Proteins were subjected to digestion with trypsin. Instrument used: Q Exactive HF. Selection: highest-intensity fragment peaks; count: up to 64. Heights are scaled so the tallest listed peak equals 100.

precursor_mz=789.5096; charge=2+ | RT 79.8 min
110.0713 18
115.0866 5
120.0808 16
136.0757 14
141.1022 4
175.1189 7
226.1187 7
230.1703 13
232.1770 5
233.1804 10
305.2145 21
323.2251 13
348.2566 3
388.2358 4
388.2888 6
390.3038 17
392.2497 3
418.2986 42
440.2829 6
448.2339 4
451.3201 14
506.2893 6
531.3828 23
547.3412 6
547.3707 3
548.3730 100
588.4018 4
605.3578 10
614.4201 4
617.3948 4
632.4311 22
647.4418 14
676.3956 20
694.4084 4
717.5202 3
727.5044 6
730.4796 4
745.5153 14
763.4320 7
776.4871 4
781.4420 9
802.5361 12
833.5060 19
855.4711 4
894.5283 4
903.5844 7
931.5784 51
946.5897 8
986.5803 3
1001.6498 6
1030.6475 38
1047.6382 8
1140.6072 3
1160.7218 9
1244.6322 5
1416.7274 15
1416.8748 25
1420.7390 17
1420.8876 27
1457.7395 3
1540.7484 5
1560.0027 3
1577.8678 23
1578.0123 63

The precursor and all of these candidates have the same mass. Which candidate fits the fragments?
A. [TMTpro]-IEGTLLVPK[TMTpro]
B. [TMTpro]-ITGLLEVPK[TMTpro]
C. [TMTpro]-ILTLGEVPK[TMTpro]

Which one? C, [TMTpro]-ILTLGEVPK[TMTpro]. Matched b and y fragment ions: 8 for A, 9 for B and 15 for C.

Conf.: near certain, 99%
Labelled peaks:
305.2145 → intact tag
390.3038 → a1
418.2986 → b1
451.3201 → y1
531.3828 → b2
548.3730 → y2
614.4201 → b3-H2O
632.4311 → b3
647.4418 → y3
717.5202 → a4
727.5044 → b4-H2O
745.5153 → b4
776.4871 → y4
802.5361 → b5
833.5060 → y5
903.5844 → a6
931.5784 → b6
946.5897 → y6
1030.6475 → b7
1047.6382 → y7
1160.7218 → y8
1578.0123 → precursor